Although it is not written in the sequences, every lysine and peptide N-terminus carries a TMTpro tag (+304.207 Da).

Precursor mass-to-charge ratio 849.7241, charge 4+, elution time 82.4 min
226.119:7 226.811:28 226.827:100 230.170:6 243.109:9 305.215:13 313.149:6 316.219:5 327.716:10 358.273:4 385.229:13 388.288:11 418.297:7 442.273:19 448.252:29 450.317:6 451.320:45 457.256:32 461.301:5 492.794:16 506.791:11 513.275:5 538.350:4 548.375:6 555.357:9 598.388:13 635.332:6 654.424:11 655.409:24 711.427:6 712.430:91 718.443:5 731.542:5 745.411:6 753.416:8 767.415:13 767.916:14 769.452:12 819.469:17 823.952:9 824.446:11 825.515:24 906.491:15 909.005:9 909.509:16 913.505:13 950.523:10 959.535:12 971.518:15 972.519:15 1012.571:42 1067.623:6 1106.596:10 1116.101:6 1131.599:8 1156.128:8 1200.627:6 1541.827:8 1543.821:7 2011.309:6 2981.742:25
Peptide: HLVDSGVPVMGHLGLTPQSVNQLGGFK - almost certain
Formula: C140[13C]14H249N37[15N]4O42S
Precursor mass error: -0.2 ppm
Bond coverage: 16 of 26
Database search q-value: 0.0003
Organism: Bdellovibrio bacteriovorus
Measured neutral mass: 3394.867 Da
Annotation: {"226.119": "int(PQ)", "243.109": "int(NQ)", "305.215": "whole tag", "313.149": "int(PQS)", "327.716": "b3²⁺", "385.229": "b4²⁺", "442.273": "b1", "448.252": "b6-H2O²⁺", "451.320": "y1", "457.256": "b6²⁺", "506.791": "b7²⁺", "555.357": "b2", "598.388": "y2", "635.332": "int(PVMGHL)", "654.424": "b3", "655.409": "y3", "712.430": "y4", "767.415": "b12²⁺", "767.916": "b12²⁺ isotope", "769.452": "b4", "823.952": "b13²⁺", "824.446": "b13²⁺ isotope", "825.515": "y5", "909.005": "b15²⁺", "909.509": "b15²⁺ isotope", "913.505": "b6", "950.523": "b16-H2O²⁺", "959.535": "b16²⁺", "1012.571": "b7", "1067.623": "y7", "1106.596": "b19-H2O²⁺", "1156.128": "b20-H2O²⁺"}

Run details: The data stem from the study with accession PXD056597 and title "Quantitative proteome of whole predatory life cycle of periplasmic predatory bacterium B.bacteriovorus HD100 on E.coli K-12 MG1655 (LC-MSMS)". The biological material was derived from Bdellovibrio bacteriovorus HD100. Experimental condition: strain: HD100 and K-12 MG1655; material: cell pellet; genotype: wild type; medium: Ca/HEPES buffer. Protein cleavage by trypsin. The measurements were made on Orbitrap Fusion Lumos.